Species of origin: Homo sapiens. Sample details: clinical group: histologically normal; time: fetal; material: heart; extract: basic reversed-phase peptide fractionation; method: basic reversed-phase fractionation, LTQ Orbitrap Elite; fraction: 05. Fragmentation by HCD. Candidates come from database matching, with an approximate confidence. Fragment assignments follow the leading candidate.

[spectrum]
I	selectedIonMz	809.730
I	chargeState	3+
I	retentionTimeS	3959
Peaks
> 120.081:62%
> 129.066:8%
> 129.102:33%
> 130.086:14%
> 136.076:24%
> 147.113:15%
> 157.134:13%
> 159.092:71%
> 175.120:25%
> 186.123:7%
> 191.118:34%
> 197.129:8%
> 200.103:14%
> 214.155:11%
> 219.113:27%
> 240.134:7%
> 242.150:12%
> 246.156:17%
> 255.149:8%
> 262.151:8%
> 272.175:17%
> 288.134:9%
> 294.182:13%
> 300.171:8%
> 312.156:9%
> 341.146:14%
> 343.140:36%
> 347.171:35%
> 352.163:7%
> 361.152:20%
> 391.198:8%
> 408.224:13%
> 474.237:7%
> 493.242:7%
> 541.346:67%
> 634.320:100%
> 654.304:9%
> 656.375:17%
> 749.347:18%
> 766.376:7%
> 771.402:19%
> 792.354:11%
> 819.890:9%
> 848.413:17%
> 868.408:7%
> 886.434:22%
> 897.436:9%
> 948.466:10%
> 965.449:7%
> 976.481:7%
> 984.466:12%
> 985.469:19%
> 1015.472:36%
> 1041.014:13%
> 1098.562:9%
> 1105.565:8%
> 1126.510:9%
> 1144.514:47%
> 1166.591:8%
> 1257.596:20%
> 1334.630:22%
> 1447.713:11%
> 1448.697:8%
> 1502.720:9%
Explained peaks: 147.113 y1 +K, 294.182 y2 +F, 408.224 y3 +N, 634.320 y5 +PE, 749.347 y6 +D, 848.413 y7 +V, 985.469 y8 +H, 493.242 y8++, 1098.562 y9 +L, 819.890 y13++, 984.466 y16++ +SEL, 1041.014 y17++ +L, 219.113 b2 +FA, 347.171 b3 +Q, 897.436 b15++, 129.102 y1-H2O, 130.086 y1-NH3, 391.198 y3-NH3, 771.402 b7-H2O, 191.118 a2, 312.156 internal VDP, 341.146 internal PEN, 352.163 internal HVD, 120.081 F immonium
Peptide call: FAQLSELHC(cam)DKLHVDPENFK [high]
Mods: carbamidomethylation on C9
Matched intensity: 44%
Backbone bonds with an ion: 12 of 19
Neutral mass: 2426.168 Da
Order taken from the database: F1-A2, S5-L7, H8-K11, P16-E17